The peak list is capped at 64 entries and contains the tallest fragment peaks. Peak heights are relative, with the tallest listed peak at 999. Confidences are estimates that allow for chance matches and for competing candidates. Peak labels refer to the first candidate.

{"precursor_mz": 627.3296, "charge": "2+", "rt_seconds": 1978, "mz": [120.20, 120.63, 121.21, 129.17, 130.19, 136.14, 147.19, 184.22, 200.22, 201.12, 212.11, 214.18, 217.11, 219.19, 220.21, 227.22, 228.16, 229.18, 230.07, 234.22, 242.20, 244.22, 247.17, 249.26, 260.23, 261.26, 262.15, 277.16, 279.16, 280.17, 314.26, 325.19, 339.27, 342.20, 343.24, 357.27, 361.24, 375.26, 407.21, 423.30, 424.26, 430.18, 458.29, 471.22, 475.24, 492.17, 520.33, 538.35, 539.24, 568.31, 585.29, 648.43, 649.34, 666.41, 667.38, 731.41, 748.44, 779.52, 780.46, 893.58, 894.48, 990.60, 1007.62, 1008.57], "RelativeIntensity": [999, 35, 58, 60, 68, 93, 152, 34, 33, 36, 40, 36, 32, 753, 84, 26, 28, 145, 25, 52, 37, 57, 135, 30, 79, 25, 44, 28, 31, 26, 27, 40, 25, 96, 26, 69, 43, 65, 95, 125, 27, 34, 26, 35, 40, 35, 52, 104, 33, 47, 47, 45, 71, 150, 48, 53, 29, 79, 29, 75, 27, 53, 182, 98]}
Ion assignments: y1-H2O at 129.17 | y1-NH3 at 130.19 | immonium Y at 136.14 | y1 at 147.19 | a2 at 219.19 | b2-H2O at 229.18 | y2-H2O at 242.20 | b2 at 247.17 | y2 at 260.23 | b3 at 361.24 | y3 at 423.30 | y3+i at 424.26 | b4-NH3 at 458.29 | b4 at 475.24 | y4-H2O at 520.33 | y4 at 538.35 | y4+i at 539.24 | y5-H2O at 648.43 | y5-NH3 at 649.34 | y5 at 666.41 | y5+i at 667.38 | y6 at 779.52 | y6+i at 780.46 | y7 at 893.58 | y7+i at 894.48 | y8-NH3 at 990.60 | y8 at 1007.62 | y8+i at 1008.57
Candidate: FVNNIQDYIK
Estimated probability: 0.99
Chemical formula: C58H88N14O17 | Error: -0.4 ppm | Backbone bonds with an ion: 8 of 9 | Precursor neutral mass: 1252.645 Da | Termini: one end was not made by the enzyme | Order taken from the database: F1-V2

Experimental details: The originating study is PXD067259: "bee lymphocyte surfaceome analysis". Biological source: Apis mellifera. The study maps the cell surface proteome (surfaceome) of honey bee hemocytes to catalogue proteins that mediate immune cell interactions. Hemocytes were shaved with trypsin to release surface peptides, which were analysed by shotgun proteomics alongside transcriptomics. The sample: material: hemocytes; extract: cell-surface tryptic shaving peptides. Protease used: trypsin. Instrument: Orbitrap Exploris 240 (fragmentation by HCD). Fragments were measured at unit resolution, so match them within 0.5 m/z.